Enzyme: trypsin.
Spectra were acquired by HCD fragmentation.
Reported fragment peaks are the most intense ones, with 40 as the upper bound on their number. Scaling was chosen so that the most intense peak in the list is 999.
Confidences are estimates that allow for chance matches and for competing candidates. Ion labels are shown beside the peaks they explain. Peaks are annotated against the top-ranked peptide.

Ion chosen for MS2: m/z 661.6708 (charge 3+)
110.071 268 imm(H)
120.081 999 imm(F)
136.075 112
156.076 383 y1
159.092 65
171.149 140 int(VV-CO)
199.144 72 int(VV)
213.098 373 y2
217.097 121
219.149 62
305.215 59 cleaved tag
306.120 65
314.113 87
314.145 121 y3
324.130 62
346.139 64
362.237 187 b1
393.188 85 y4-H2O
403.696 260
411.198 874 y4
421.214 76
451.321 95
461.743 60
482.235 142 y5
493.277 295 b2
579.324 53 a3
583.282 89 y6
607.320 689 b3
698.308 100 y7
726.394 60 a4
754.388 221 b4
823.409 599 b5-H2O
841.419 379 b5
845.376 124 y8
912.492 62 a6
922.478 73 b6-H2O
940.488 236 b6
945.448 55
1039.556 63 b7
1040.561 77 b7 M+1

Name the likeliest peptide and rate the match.
* [TMTpro]-GMNFSVVVFDTAPTGH 99%

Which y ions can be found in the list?
y1, y2, y3, y4, y5, y6, y7 and y8.

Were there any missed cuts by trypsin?
None were missed.